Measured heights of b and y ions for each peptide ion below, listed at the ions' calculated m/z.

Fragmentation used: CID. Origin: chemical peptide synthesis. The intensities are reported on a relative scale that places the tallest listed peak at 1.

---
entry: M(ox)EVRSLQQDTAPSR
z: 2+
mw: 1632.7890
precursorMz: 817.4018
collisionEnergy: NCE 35
mzs: [531.2885,679.3628,1103.5150,532.2548,359.2037,1102.5487,1275.5997,430.2408,646.3155,774.3741,629.8286,743.8840,902.4326,1015.5167,1204.5626,860.4294,988.4880]
intensities: [1.00,0.97,0.61,0.31,0.08,0.08,0.08,0.05,0.05,0.05,0.03,0.03,0.03,0.03,0.03,0.02,0.02]
ion: ["y5","y12²⁺","b9","b4","y3","y10","b11","y4","y6","y7","y11²⁺","y13²⁺","y8","y9","b10","b7","b8"]

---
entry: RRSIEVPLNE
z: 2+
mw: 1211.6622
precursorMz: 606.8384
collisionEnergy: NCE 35
mzs: [533.3118,472.2402,741.4366,476.2903,571.3086,642.3682,262.1034,321.6877,419.7483,371.2219,513.3256,528.7878,951.5734,313.2095,375.1874,838.4894,700.3512,813.4352,900.4673,1056.5684,400.2415]
intensities: [1.00,0.51,0.39,0.31,0.30,0.22,0.15,0.14,0.14,0.12,0.09,0.09,0.06,0.05,0.04,0.04,0.03,0.03,0.03,0.03,0.02]
ion: ["b9²⁺","y4","b6","b8²⁺","y5","b5","y2","b5²⁺","b7²⁺","b6²⁺","b4","y9²⁺","b8","b2","y3","b7","y6","y7","y8","y9","b3"]

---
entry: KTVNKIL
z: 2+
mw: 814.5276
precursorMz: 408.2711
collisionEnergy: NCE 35
mzs: [342.7238,687.4399,329.2183,571.3562,684.4403,586.3923,245.1860,132.1019,443.2613,487.3239,230.1499,373.2809,344.2236]
intensities: [1.00,0.62,0.48,0.43,0.22,0.21,0.19,0.10,0.10,0.07,0.03,0.03,0.02]
ion: ["b6²⁺","y6","b3","b5","b6","y5","y2","y1","b4","y4","b2","y3","y6²⁺"]

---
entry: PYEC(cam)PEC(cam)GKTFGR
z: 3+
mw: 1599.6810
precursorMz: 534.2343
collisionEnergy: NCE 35
mzs: [670.7897,752.3214,526.2531,606.2684,413.2054,261.1234,480.2565,390.1660,550.1966,1051.4989,665.3729,776.2920,825.4036,379.2088,175.1190,232.1404,477.7267,608.3515,611.7470,333.1901,647.2494,713.7919]
intensities: [1.00,0.66,0.52,0.50,0.15,0.14,0.13,0.10,0.07,0.06,0.05,0.05,0.05,0.04,0.02,0.02,0.02,0.02,0.02,0.01,0.01,0.01]
ion: ["y11²⁺","y12²⁺","y9²⁺","y10²⁺","y7²⁺","b2","y4","b3","b4","y9","y6","b6","y7","y3","y1","y2","y8²⁺","y5","b10²⁺","y6²⁺","b5","b12²⁺"]

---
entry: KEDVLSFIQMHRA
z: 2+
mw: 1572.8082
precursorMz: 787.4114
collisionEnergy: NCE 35
mzs: [989.4985,723.3639,742.8876,755.3981,1102.5826,642.3140,902.4665,585.3243,658.8427,1201.6510,514.2555,932.5088,383.2150,672.3563,373.1718,819.4247,1191.6078,1316.6780,1060.5674,472.2402,1328.6667,258.1448,601.3292,1445.7206,246.1561,551.7949,495.2529,664.8370,336.6818,596.3076,466.7580]
intensities: [1.00,0.45,0.45,0.45,0.45,0.41,0.38,0.37,0.24,0.23,0.22,0.16,0.15,0.15,0.11,0.11,0.11,0.11,0.10,0.09,0.09,0.08,0.08,0.06,0.05,0.05,0.04,0.03,0.02,0.02,0.01]
ion: ["y8","y12²⁺","b12²⁺","y6","y9","y5","y7","b5","y11²⁺","y10","y4","b8","y3","b6","b3","b7","b10","y11","b9","b4","b11","b2","y10²⁺","y12","y2","y9²⁺","y8²⁺","b11²⁺","b6²⁺","b10²⁺","b8²⁺"]

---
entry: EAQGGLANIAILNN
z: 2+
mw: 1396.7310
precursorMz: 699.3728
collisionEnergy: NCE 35
mzs: [1038.5579,1151.6418,854.4366,925.4738,360.1878,544.3090,473.2718,842.4730,247.1037,556.2725,627.3097,771.4359,657.3930,741.3526,1265.6848,1069.6000,443.1885,955.5571,329.1456,1012.5786]
intensities: [1.00,0.45,0.41,0.37,0.33,0.31,0.19,0.18,0.14,0.14,0.13,0.13,0.12,0.09,0.05,0.04,0.02,0.02,0.01,0.01]
ion: ["b11","b12","b9","b10","y3","y5","y4","y8","y2","b6","b7","y7","y6","b8","b13","y11","b5","y9","b3","y10"]

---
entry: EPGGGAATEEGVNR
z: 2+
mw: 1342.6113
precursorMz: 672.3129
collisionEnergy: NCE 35
mzs: [804.3846,875.4218,574.2944,445.2518,703.3369,289.1619,946.4589,559.2653,641.2889,388.2303,1003.4803,540.2413,1117.5232,469.2041,502.2438,607.7916,770.3315,899.3741,1169.5070,1214.5760,227.1026,284.1241,398.1670,402.6960,438.2145,1055.4640,341.1456]
intensities: [1.00,0.99,0.58,0.55,0.55,0.42,0.25,0.24,0.12,0.11,0.09,0.08,0.07,0.06,0.04,0.04,0.03,0.03,0.03,0.03,0.02,0.02,0.02,0.02,0.02,0.02,0.01]
ion: ["y7","y8","y5","y4","y6","y2","y9","y12²⁺","b8","y3","y10","b7","y12","b6","y10²⁺","y13²⁺","b9","b10","b13","y13","b2","b3","b5","y7²⁺","y8²⁺","b12","b4"]

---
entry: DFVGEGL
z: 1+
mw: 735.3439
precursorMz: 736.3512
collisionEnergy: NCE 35
mzs: [548.2351,474.2558,605.2566,375.1874,362.1711,419.1925,263.1026,318.1660,621.3243]
intensities: [1.00,0.54,0.51,0.28,0.24,0.09,0.06,0.03,0.03]
ion: ["b5","y5","b6","y4","b3","b4","b2","y3","y6"]

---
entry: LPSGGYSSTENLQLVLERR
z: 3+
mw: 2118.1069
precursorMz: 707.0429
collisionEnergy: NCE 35
mzs: [954.9923,911.4763,772.9232,854.4548,882.9656,1003.5187,729.4072,685.8912,570.8460,331.2201,575.2824,635.3673,672.4152]
intensities: [1.00,0.37,0.33,0.19,0.15,0.15,0.12,0.04,0.03,0.01,0.01,0.01,0.01]
ion: ["y17²⁺","y16²⁺","y13²⁺","y14²⁺","y15²⁺","y18²⁺","y12²⁺","y11²⁺","y9²⁺","y2","b6","y10²⁺","y5"]

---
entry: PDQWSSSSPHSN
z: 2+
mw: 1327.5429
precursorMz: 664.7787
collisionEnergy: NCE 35
mzs: [802.3326,616.2523,454.2045,598.7520,628.2686,555.2360,541.2365,341.1456,527.2249,988.4119,715.3005,558.7389,875.3530,614.2569,357.1517,213.0870,358.1539,788.3210,972.4058,1116.4705]
intensities: [1.00,0.98,0.96,0.87,0.67,0.62,0.60,0.47,0.44,0.44,0.42,0.40,0.33,0.27,0.24,0.13,0.11,0.11,0.09,0.09]
ion: ["y8","y11²⁺","y4","b11²⁺","y6","b10²⁺","y5","b3","b4","y9","y7","y10²⁺","b8","b5","y3","b2","y7²⁺","b7","b9","y10"]

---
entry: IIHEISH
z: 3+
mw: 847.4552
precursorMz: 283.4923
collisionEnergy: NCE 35
mzs: [368.1928,311.6508,243.1088,364.2343,356.1928,485.2354,156.0768,182.6208]
intensities: [1.00,0.12,0.03,0.03,0.02,0.02,0.01,0.01]
ion: ["y6²⁺","y5²⁺","y2","b3","y3","y4","y1","b3²⁺"]

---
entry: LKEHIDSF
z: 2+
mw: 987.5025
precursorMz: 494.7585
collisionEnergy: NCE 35
mzs: [253.1183,166.0863,412.2191,368.7030,736.3988,621.3719,438.2165,508.2878,747.3308,823.4308]
intensities: [1.00,0.41,0.27,0.08,0.06,0.05,0.03,0.03,0.03,0.02]
ion: ["y2","y1","b7²⁺","b6²⁺","b6","b5","y7²⁺","b4","y6","b7"]